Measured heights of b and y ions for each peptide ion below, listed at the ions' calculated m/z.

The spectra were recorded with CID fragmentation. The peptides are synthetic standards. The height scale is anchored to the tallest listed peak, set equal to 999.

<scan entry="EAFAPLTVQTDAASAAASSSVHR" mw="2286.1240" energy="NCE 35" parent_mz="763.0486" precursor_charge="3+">
<mz>293.159 312.178 336.675 348.155 372.193 407.712 411.246 419.193 443.230 486.746 498.278 516.245 522.265 585.310 615.297 629.329 665.821 672.342 729.850 730.377 743.379 779.384 814.417 829.445 829.908 885.454 957.504 972.486 1057.013 1058.552 1079.548 1114.560 1173.579 1229.587 1330.635 1458.693 1544.759 1557.762</mz>
<intensity>2 32 2 181 10 7 18 271 4 2 91 20 4 37 32 37 104 48 444 444 60 571 16 27 999 11 7 41 10 9 5 15 1 1 3 3 1 1</intensity>
<label>"y5++" "y2" "y6++" "b3" "y7++" "y8++" "y3" "b4" "y9++" "y10++" "y4" "b5" "y11++" "y5" "y13++" "b6" "y14++" "y6" "y15++" "b7" "y7" "y16++" "y8" "b8" "y17++" "y9" "b9" "y10" "b22++" "b10" "y22++" "y12" "b11" "y13" "y14" "y15" "b16" "y16"</label>
</scan>

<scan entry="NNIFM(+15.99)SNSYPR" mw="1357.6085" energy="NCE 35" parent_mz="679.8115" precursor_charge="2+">
<mz>229.093 272.172 342.177 362.175 435.235 489.246 509.227 522.267 565.769 622.790 636.281 636.310 723.313 723.342 837.356 870.377 924.388 1017.446 1087.451 1130.530 1184.504 1244.573</mz>
<intensity>132 304 348 1 154 60 32 95 58 59 154 154 256 256 31 282 70 999 148 196 10 1</intensity>
<label>"b2" "y2" "b3" "y6++" "y3" "b4" "y8++" "y4" "y9++" "y10++" "b5" "y5" "b6" "y6" "b7" "y7" "b8" "y8" "b9" "y9" "b10" "y10"</label>
</scan>

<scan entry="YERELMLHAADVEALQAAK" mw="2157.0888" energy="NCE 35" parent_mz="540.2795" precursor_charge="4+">
<mz>209.126 218.150 225.111 265.668 289.187 301.187 365.708 381.859 405.538 415.243 417.246 443.880 446.245 449.214 476.903 508.275 519.917 527.620 530.330 572.284 578.257 581.291 601.367 607.803 612.323 623.977 665.316 665.682 671.335 691.341 714.851 730.409 779.372 814.891 822.381 829.478 855.448 871.433 933.499 935.462 935.466 944.505 970.980 1006.499 1072.524 1214.599</mz>
<intensity>7 50 5 63 128 215 31 7 6 12 396 39 7 1 65 26 604 57 335 20 2 155 600 35 19 58 400 400 151 5 999 79 930 643 4 1 1 50 3 16 16 1 1 1 1 1</intensity>
<label>"y4++" "y2" "b3++" "y5++" "y3" "y6++" "y7++" "b9+++" "b10+++" "y8++" "y4" "b11+++" "y13+++" "b3" "b12+++" "y10++" "b13+++" "y15+++" "y5" "b9++" "b4" "b15+++" "y6" "b10++" "y12++" "b16+++" "b11++" "y18+++" "b18+++" "b5" "b12++" "y7" "b13++" "b14++" "b6" "y8" "y16++" "b15++" "y17++" "b16++" "b7" "y9" "b17++" "b18++" "b8" "b10"</label>
</scan>

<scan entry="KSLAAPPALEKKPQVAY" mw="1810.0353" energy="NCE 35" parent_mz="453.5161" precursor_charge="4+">
<mz>165.113 182.081 200.631 216.134 236.150 253.118 278.501 284.676 321.515 329.218 333.203 352.187 353.200 359.210 368.721 369.557 400.255 412.255 415.240 417.248 425.263 447.591 471.270 471.293 480.245 481.769 487.293 520.315 532.643 538.311 543.994 553.832 561.654 568.345 573.830 577.298 617.880 622.356 665.398 666.406 670.882 705.393 706.401 730.435 736.435 741.919 779.969 798.461 815.488 833.488 849.519 962.531 978.562</mz>
<intensity>28 88 13 4 48 15 1 83 1 10 23 4 4 5 12 9 175 4 30 49 23 110 509 509 3 9 3 8 10 58 142 4 8 27 137 9 2 999 3 2 641 3 43 1 14 3 1 1 1 1 2 1 1</intensity>
<label>"b3++" "y1" "b4++" "b2" "b5++" "y2" "y7+++" "b6++" "y8+++" "b3" "b7++" "y3" "y6++" "y9+++" "b8++" "b11+++" "b4" "b12+++" "y11+++" "y7++" "b9++" "y12+++" "y13+++" "b5" "y4" "y8++" "b14+++" "b15+++" "y15+++" "y9++" "b16+++" "b11++" "y16+++" "b6" "y10++" "y5" "b12++" "y11++" "b7" "b13++" "y12++" "y6" "y13++" "b14++" "b8" "y14++" "b15++" "y15++" "b16++" "y7" "b9" "y8" "b10"</label>
</scan>

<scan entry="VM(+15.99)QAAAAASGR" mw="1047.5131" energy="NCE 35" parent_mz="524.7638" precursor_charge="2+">
<mz>175.119 231.127 232.140 247.111 266.646 302.164 319.172 375.170 390.210 401.712 446.207 461.247 475.230 517.244 532.284 588.281 603.321 659.318 674.358 730.355 802.417 817.387 874.409 949.452</mz>
<intensity>8 10 35 156 1 3 132 152 198 29 208 288 227 60 305 125 510 110 334 79 999 30 4 4</intensity>
<label>"y1" "y5++" "y2" "b2" "y6++" "y7++" "y3" "b3" "y4" "y9++" "b4" "y5" "y10++" "b5" "y6" "b6" "y7" "b7" "y8" "b8" "y9" "b9" "b10" "y10"</label>
</scan>

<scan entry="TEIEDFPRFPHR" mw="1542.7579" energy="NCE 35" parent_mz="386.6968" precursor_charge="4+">
<mz>137.082 175.119 186.105 205.119 231.098 238.138 270.489 278.653 312.178 319.512 344.182 356.704 357.854 400.868 405.230 409.231 438.563 457.223 473.224 478.764 481.577 494.740 536.278 556.299 588.251 600.799 616.801 657.341 685.330 735.320 988.473</mz>
<intensity>1 12 5 2 155 1 23 2 6 333 11 14 49 14 126 7 999 3 10 67 6 2 272 5 59 78 4 1 1 1 1</intensity>
<label>"y3+++" "y1" "y4+++" "y3++" "b2" "y5+++" "y6+++" "y4++" "y2" "y7+++" "b3" "y5++" "y8+++" "y9+++" "y6++" "y3" "y10+++" "b11+++" "b4" "y7++" "y11+++" "b8++" "y8++" "y4" "b5" "y9++" "b10++" "y10++" "b11++" "b6" "b8"</label>
</scan>

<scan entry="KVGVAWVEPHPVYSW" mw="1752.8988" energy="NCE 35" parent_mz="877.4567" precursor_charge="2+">
<mz>285.192 292.129 384.261 435.248 443.216 455.193 455.298 552.303 554.261 557.272 600.830 641.377 650.311 650.364 651.314 731.896 740.445 775.412 788.373 813.409 869.488 885.425 966.541 1014.468 1103.600 1113.536 1200.652 1299.616 1299.721 1370.653 1462.784 1469.721 1526.743 1549.816 1625.811</mz>
<intensity>7 18 60 4 4 154 154 113 14 5 86 169 526 526 653 728 355 441 92 52 321 354 46 281 999 280 20 474 474 292 16 22 161 3 53</intensity>
<label>"b3" "y2" "b4" "b8++" "y7++" "y3" "b5" "b10++" "y4" "y9++" "b11++" "b6" "y10++" "b12++" "y5" "b13++" "b7" "b14++" "y6" "y14++" "b8" "y7" "b9" "y8" "b10" "y9" "b11" "y10" "b12" "y11" "b13" "y12" "y13" "b14" "y14"</label>
</scan>

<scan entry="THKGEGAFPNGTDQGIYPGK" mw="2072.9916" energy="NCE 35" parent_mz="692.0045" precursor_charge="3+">
<mz>204.134 239.114 277.140 301.187 305.651 341.169 367.209 414.704 424.230 439.224 463.230 464.250 489.748 518.259 520.251 548.762 553.273 575.280 577.334 599.286 610.294 623.807 634.356 656.799 681.331 720.829 732.859 749.339 761.370 762.414 805.882 828.400 854.402 877.441 887.413 918.450 925.453 964.450 978.489 1035.510 1039.496 1096.517 1149.553 1197.565 1246.606 1312.592 1610.756</mz>
<intensity>21 40 4 320 6 20 18 83 10 7 53 340 12 14 80 67 53 16 57 115 57 999 138 179 148 77 15 41 16 114 497 594 23 109 797 183 17 54 57 81 31 39 50 12 59 3 2</intensity>
<label>"y2" "b2" "b5++" "y3" "b6++" "b7++" "b3" "b8++" "b4" "y8++" "b9++" "y4" "y9++" "y10++" "b10++" "b11++" "b5" "y11++" "y5" "b12++" "b6" "y12++" "y6" "b13++" "b7" "b14++" "y14++" "b15++" "y15++" "y7" "b16++" "b8" "y17++" "y8" "b17++" "y18++" "b9" "b19++" "y9" "y10" "b10" "b11" "y11" "b12" "y12" "b13" "b16"</label>
</scan>